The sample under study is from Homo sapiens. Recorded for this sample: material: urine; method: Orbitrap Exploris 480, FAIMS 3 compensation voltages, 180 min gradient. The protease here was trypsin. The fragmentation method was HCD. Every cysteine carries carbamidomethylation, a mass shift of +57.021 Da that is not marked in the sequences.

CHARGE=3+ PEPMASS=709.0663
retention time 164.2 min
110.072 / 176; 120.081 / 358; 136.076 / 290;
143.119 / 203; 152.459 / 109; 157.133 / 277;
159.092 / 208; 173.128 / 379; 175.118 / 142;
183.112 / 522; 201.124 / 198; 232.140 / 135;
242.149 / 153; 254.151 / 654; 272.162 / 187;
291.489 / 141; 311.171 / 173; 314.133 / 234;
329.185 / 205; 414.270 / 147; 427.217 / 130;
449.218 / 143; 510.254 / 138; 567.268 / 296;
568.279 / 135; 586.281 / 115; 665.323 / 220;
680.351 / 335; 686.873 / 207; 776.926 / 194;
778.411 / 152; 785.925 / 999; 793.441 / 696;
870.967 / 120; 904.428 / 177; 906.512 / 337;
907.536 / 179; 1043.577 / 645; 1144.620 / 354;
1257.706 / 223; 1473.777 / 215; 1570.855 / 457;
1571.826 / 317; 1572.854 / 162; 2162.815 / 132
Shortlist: {"ISALGLPTN[+0.9840]LTHILLFGMGR": "very strong, 98%"}
PTMs: deamidation on N9 | Monoisotopic mass: 2124.1765 Da | Bonds covered: 15 of 19 | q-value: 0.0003 | Protein match: Platelet glycoprotein V (GP5, P40197) | Neutral mass: 2124.177 Da
What each peak is: 785.925 y14²⁺; 793.441 y7; 254.151 b3-H2O; 1043.577 y9; 183.112 b2-H2O; 1570.855 y14; 173.128 a2; 120.081 imm(F); 1144.620 y10; 906.512 y8; 680.351 y6; 567.268 y5; 314.133 int(PTN[+0.9840]); 1257.706 y11; 665.323 int(PTN[+0.9840]LTH); 1473.777 y13; 686.873 y12²⁺; 201.124 b2; 776.926 y14-H2O²⁺; 272.162 b3; 110.072 imm(H); 242.149 int(ALG); 449.218 int(LFGM); 175.118 y1; 232.140 y2; 427.217 int(LPTN[+0.9840]); 870.967 y16²⁺